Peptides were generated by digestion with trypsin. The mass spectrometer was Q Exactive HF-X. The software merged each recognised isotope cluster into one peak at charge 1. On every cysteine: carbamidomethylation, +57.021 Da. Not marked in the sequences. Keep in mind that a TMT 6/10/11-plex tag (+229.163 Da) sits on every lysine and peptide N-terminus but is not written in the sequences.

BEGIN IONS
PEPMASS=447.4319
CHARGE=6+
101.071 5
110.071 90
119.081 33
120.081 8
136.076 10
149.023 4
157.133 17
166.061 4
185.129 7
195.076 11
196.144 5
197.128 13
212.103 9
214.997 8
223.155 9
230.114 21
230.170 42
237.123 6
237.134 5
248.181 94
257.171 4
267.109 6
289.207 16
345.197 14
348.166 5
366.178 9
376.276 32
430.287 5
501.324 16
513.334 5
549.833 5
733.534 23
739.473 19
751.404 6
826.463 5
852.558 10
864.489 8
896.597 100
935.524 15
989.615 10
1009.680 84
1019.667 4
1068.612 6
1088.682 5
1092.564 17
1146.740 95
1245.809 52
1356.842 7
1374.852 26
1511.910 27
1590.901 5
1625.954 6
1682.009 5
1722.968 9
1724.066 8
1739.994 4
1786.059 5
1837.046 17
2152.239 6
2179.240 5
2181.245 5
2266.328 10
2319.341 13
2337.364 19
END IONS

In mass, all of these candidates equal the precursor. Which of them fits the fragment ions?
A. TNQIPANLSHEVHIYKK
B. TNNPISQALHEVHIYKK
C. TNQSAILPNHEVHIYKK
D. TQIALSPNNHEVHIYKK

The peptide is TQIALSPNNHEVHIYKK (D). Matching the b and y ions to the spectrum gives 8 for A, 8 for B, 9 for C and 11 for D.

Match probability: 0.99
Peaks accounted for:
101.071,immonium Q
110.071,immonium H
136.076,immonium Y
157.133,IA-CO internal
185.129,IA internal
212.103,PN internal
230.170,whole tag
237.134,VH internal
267.109,HE internal
348.166,HEV-H2O internal
366.178,HEV internal
376.276,y1
733.534,y2
896.597,y3
1009.680,y4
1146.740,y5
1245.809,y6
1356.842,y7-H2O
1374.852,y7
1511.910,y8
1625.954,y9
1722.968,y10-NH3
1739.994,y10
1837.046,y11